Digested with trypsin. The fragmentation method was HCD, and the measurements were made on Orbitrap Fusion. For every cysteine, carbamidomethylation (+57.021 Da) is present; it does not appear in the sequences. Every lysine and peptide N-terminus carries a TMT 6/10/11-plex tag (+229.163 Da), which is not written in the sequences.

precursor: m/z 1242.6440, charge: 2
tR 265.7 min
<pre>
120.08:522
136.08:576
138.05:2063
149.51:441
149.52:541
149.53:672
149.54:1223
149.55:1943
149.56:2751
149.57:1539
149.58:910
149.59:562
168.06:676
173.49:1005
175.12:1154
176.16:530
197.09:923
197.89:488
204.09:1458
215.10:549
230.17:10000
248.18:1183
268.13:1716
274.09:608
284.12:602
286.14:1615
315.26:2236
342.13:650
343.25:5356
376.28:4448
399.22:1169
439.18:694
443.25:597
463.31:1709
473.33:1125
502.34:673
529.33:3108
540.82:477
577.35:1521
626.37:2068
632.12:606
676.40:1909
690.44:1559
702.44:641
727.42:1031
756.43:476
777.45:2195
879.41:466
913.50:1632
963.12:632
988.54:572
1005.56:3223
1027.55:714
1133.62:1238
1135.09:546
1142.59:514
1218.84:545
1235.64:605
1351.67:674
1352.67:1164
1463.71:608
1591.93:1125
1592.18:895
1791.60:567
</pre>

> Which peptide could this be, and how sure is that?
* LWFTLDQPPEDWTYSK - confident, 99%

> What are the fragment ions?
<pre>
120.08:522 immonium F
136.08:576 immonium Y
138.05:2063 none
149.51:441 none
149.52:541 none
149.53:672 none
149.54:1223 none
149.55:1943 none
149.56:2751 none
149.57:1539 none
149.58:910 none
149.59:562 none
168.06:676 none
173.49:1005 none
175.12:1154 none
176.16:530 none
197.09:923 none
197.89:488 none
204.09:1458 none
215.10:549 none
230.17:10000 cleaved tag
248.18:1183 none
268.13:1716 none
274.09:608 none
284.12:602 none
286.14:1615 none
315.26:2236 a_1
342.13:650 internal PED
343.25:5356 b_1
376.28:4448 y_1
399.22:1169 none
439.18:694 internal PPED
443.25:597 none
463.31:1709 y_2
473.33:1125 none
502.34:673 none
529.33:3108 b_2
540.82:477 none
577.35:1521 none
626.37:2068 y_3
632.12:606 none
676.40:1909 b_3
690.44:1559 none
702.44:641 none
727.42:1031 y_4
756.43:476 none
777.45:2195 b_4
879.41:466 none
913.50:1632 y_5
963.12:632 none
988.54:572 none
1005.56:3223 b_6
1027.55:714 none
1133.62:1238 b_7
1135.09:546 none
1142.59:514 none
1218.84:545 none
1235.64:605 none
1351.67:674 y_9
1352.67:1164 none
1463.71:608 none
1591.93:1125 none
1592.18:895 none
1791.60:567 none
</pre>

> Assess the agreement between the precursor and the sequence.
We calculate m/z 1242.6462, so the error is -1.8 ppm.